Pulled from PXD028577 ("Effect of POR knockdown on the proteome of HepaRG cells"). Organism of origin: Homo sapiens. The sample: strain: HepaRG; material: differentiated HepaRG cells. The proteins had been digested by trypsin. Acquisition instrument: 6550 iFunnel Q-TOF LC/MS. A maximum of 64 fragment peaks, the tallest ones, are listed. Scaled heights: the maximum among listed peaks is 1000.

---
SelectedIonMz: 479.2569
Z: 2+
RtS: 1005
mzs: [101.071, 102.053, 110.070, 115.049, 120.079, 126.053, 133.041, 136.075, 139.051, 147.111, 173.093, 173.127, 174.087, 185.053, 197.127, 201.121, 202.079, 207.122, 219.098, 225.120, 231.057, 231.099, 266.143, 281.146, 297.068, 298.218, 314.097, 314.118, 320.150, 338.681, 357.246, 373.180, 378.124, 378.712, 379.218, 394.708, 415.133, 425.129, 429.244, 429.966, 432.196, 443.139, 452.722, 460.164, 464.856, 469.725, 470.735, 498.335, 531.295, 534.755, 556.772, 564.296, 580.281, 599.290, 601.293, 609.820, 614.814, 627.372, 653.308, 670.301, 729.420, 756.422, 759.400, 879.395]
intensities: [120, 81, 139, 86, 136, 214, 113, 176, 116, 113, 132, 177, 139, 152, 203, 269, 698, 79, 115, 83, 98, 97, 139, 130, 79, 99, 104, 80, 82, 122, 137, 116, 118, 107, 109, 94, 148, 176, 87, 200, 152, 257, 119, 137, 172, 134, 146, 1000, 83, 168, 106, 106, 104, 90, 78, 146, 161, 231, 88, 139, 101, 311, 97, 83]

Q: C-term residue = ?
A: The residue is arginine (R).

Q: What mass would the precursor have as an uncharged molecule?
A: Applying (m/z − 1.00728) × 2 yields 956.499 Da.

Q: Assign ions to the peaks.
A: 498.335 (y4), 627.372 (y5), 756.422 (y6), 378.712 (y6(2+)), 202.079 (b2), 460.164 (b4), 670.301 (b6), 185.053 (b2-17), 314.097 (b3-17), 443.139 (b4-17), 174.087 (a2), 470.735 (precursor-17(2+)), 102.053 (imm. E)

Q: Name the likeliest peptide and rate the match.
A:
* SNEEPLLR | 0.90

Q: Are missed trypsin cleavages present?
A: No.

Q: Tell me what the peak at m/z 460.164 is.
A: mz=460.164; ion=b4; description=the first 4 residues (SNEE), charge 1+

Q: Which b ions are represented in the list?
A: b2, b4 and b6.